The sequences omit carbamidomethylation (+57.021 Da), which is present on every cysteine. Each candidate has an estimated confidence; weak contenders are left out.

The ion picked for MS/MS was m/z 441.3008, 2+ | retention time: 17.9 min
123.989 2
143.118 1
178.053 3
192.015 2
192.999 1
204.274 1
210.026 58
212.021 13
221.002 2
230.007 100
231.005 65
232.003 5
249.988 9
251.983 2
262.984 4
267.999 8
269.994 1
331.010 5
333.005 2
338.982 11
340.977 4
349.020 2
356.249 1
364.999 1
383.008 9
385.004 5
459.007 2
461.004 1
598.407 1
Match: AVIVKPVR
Match probability: 0.90
Close rivals: none
Elemental formula: C41H76N12O9
Error: +1.4 ppm
Protein match: Transcription factor AP-4 (TFAP4, Q01664)
Position in protein: 295-302
Species: Homo sapiens
Residues whose order the peaks leave open: A1-V2, V4-R8
Ion assignments:
- y5, 598.41
- y6(2+), 356.25
- a2, 143.12

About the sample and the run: Sample from Homo sapiens. The study maps protein interactions of the transcription factor C/EBPα in myeloid cells, combining peptide array pulldowns (PRISMA) with BioID proximity labeling. In BioID, NB4 cells expressing doxycycline-inducible C/EBPα fused to the BirA* biotin ligase (isoforms p42, p30, and an arginine-to-leucine mutant of p30) are compared with cells expressing the ligase only or with non-induced cells. The sample: strain: NB4; material: cells; extract: neutravidin pulldown of biotinylated proteins; method: BioID, label-free DDA, Q Exactive HF-X. Proteins were proteolysed with trypsin. The fragmentation method was HCD.